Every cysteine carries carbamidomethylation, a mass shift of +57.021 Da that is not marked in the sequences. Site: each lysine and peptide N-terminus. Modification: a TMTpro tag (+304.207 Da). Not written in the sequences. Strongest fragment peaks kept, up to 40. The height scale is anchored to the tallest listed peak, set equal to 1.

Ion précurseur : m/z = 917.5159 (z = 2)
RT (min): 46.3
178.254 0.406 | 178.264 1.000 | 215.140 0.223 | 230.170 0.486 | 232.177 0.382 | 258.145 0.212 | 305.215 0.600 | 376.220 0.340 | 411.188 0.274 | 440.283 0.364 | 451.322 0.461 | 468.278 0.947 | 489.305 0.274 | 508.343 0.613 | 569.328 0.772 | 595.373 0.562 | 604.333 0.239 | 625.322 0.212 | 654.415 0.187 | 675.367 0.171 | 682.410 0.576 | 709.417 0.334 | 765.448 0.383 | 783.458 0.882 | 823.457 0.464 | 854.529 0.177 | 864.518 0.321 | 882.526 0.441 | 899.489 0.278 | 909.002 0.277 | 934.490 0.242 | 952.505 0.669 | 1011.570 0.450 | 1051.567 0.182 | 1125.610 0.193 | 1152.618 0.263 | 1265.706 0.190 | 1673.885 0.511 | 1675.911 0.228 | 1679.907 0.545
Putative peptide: YTLTVENNSGK
Reliability: 0.99
Competing matches: n/a
Formula: C68[13C]14H134N16[15N]4O26
Theoretical neutral mass: 1833.0129 Da
Mass error: +2.4 ppm
Explained intensity: 67%
Cleavages seen: 10 of 10
From protein: Titin (Ttn, A2ASS6)
Organism: Mus musculus
Order not fixed by the main ion series: none
Peak identities:
ion	m/z
b1	468.278
b4	783.458
b2	569.328
y6	952.505
y2	508.343
tag ion	305.215
b3	682.410
y3	595.373
y5	823.457
y1	451.322
b6	1011.570
b5	882.526
b4-H2O	765.448
a1	440.283
y4	709.417
b5-H2O	864.518
p-NH3 2+	909.002
y8	1152.618
y6-H2O	934.490
internal-TL	215.140
b7	1125.610
y9	1265.706
a3	654.415
y7	1051.567
a5	854.529
y10-NH3 2+	675.367

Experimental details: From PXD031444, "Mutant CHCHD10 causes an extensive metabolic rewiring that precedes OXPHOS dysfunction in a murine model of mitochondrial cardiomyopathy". Derived from Mus musculus. Sample conditions: material: heart. Enzymatic digestion was performed using trypsin. Acquisition details: instrument Orbitrap Fusion Lumos, fragmentation HCD.